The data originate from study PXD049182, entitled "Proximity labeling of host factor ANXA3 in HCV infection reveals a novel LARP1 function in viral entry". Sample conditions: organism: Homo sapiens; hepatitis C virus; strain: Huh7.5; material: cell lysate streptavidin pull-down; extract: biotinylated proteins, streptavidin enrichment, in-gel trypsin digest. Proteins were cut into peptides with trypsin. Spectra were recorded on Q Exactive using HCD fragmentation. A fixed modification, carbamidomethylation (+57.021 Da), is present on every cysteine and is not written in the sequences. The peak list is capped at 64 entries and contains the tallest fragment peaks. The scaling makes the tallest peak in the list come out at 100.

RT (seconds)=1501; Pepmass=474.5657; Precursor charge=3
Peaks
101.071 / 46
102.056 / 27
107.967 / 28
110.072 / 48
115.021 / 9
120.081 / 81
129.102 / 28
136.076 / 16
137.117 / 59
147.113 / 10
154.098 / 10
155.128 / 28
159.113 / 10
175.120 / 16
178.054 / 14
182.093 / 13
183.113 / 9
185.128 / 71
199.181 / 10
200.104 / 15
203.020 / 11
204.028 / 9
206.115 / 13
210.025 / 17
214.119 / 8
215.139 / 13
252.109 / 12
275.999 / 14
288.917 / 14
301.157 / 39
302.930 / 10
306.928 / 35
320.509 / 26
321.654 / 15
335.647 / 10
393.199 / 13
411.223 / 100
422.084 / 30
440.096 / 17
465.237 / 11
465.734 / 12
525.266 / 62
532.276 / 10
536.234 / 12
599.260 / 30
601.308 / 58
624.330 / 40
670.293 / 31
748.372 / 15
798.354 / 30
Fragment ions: 411.223 -> y3, 120.081 -> imm F, 185.128 -> y1, 525.266 -> y4, 110.072 -> imm H, 101.071 -> imm Q, 624.330 -> y5, 670.293 -> b6, 599.260 -> b5, 798.354 -> b7, 102.056 -> imm E, 200.104 -> AQ internal, 206.115 -> y3++, 252.109 -> HN internal, 335.647 -> b6++, 214.119 -> VN internal
Candidate sequences:
1. AFHNEAQVNPER[Label:13C(6)15N(4)] [99%]
Calculated mass: 1420.6723 Da
Precursor mass error: +2.1 ppm
Backbone bonds with an ion: 6 of 11
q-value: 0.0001
From protein: T-complex protein 1 subunit alpha (TCP1, P17987)
Location: 469-480
Precursor neutral mass: 1420.675 Da
Order taken from the database: A1-E5, P10-E11